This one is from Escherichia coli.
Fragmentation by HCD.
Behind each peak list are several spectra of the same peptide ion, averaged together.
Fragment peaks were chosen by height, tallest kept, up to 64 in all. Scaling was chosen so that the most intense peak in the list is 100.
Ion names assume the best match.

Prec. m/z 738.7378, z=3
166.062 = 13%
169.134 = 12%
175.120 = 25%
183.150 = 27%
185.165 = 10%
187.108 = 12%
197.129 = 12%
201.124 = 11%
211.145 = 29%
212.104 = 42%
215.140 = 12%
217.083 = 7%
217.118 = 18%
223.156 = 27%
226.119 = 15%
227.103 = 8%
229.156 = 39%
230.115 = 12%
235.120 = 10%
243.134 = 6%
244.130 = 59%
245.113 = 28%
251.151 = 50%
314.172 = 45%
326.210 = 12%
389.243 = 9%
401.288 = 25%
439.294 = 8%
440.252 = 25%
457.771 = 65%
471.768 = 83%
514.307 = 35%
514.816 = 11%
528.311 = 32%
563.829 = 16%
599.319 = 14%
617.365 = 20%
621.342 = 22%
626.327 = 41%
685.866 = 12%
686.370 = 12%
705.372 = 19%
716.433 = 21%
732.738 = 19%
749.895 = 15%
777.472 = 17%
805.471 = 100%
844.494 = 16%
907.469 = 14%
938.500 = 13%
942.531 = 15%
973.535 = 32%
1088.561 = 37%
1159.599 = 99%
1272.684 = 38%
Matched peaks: [(175.120, "y1"), (401.288, "y3"), (617.365, "y5"), (716.433, "y6"), (844.494, "y7"), (973.535, "y8"), (1088.561, "y9"), (1159.599, "y10"), (1272.684, "y11"), (705.372, "y12++"), (805.471, "b7"), (942.531, "b8"), (471.768, "b8++"), (528.311, "b9++"), (563.829, "b10++"), (621.342, "b11++"), (685.866, "b12++"), (749.895, "b13++"), (907.469, "b16++"), (201.124, "a2"), (777.472, "a7"), (732.738, "precursor-H2O+++"), (217.083, "int. TD"), (223.156, "int. HI-CO"), (251.151, "int. HI"), (686.370, "b12++ isotope")]
Sequence: LDRLIGHHIADEQVTDILR [secure]
Modified residues: none
Chemical formula: C96H160N30O30
Share of listed intensity explained: 55%
Bond coverage: 10 of 18
Taxon: Escherichia coli
Residues whose order the peaks leave open: L1-H7, T15-D16